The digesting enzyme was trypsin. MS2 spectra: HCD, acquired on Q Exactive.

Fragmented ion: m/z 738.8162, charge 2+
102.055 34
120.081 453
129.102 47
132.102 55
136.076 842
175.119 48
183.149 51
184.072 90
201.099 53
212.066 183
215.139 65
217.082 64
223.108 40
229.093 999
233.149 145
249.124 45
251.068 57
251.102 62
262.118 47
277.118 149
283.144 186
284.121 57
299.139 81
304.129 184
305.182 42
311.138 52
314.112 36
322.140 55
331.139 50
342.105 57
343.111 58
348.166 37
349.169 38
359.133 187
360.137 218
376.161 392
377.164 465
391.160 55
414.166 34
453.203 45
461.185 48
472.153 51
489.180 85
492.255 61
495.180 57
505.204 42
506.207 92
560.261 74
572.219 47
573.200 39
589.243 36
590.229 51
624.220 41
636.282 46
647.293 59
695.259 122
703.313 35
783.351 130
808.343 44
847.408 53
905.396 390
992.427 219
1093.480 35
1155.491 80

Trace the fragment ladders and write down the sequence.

The precursor has m/z 738.8162 and charge 2+, which gives a neutral mass of 1475.618 Da.

y ladder, starting at 19.018 for water plus a proton, read from the C-terminus:
y1 175.119: +156.101 = R
y3 495.180: +320.061 = perhaps C(+57.02) + C(+57.02)
y4 624.220: +129.040 = E
y5 695.259: +71.039 = A
y6 808.343: +113.084 = L/I
y7 905.396: +97.053 = P
y8 992.427: +87.031 = S
y9 1155.491: +163.064 = Y
Step from the final y ion to the whole peptide (MH+): 321.13 = residues left unassigned

Putting the steps together: [321.13 Da]YSPLAE[320.061 Da]R. This is not a full sequence. Leu and Ile weigh the same, so both are written L.

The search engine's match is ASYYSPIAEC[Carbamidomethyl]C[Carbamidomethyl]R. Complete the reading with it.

ASY accounts for the 321.13 gap (calc. 321.132).
C[Carbamidomethyl]C[Carbamidomethyl] accounts for the 320.061 gap (calc. 320.061).
Peptide mass: 1475.617 Da (calculated).

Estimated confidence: very strong
Peak identities:
- 175.119: y1
- 495.180: y3
- 624.220: y4
- 695.259: y5
- 808.343: y6
- 905.396: y7
- 453.203: y7 2+
- 992.427: y8
- 1155.491: y9
- 322.140: b3
- 304.129: b3-H2O
- 414.166: internal SYY
- 102.055: E immonium
- 136.076: Y immonium